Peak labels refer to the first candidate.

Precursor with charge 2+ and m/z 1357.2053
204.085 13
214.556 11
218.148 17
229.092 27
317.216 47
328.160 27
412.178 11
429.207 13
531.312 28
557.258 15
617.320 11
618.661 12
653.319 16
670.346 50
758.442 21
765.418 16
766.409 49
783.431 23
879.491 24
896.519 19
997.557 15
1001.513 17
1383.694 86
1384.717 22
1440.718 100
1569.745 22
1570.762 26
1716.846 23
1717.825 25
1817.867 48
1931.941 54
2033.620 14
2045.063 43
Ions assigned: 218.148 is y2 +AK; 317.216 is y3 +V; 531.312 is y5 +DV; 758.442 is y7 +NI; 1001.513 is y9 +QD; 1383.694 is y13; 1440.718 is y14 +G; 1569.745 is y15 +E; 1716.846 is y16 +F; 1817.867 is y17 +T; 229.092 is b2 +NN; 328.160 is b3 +V; 429.207 is b4 +T; 557.258 is b5 +Q; 670.346 is b6 +L; 783.431 is b7 +L; 896.519 is b8 +L; 997.557 is b9 +T; 412.178 is b4-17; 653.319 is b6-17; 765.418 is b7-18; 766.409 is b7-17; 879.491 is b8-17
Best candidate: NNVTQLLLTFEGPGLDQDNIDVVAK
Assignment confidence: firm, 99%
Elemental formula: C119H193N31O41; Calculated monoisotopic mass: 2712.3970 Da; Precursor mass error: -0.4 ppm; Explained intensity: 76%; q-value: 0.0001; Observed mass: 2712.396 Da; Order not shown by the fragments: P13-D16, Q17-D18, N19-I20, D21-V22, A24-K25

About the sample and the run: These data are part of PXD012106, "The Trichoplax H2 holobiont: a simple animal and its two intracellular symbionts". Sample source (organism): Trichoplax sp. H2. Experimental condition: material: whole animals. Digestion enzyme: trypsin. Spectra from Q Exactive, fragmentation method HCD.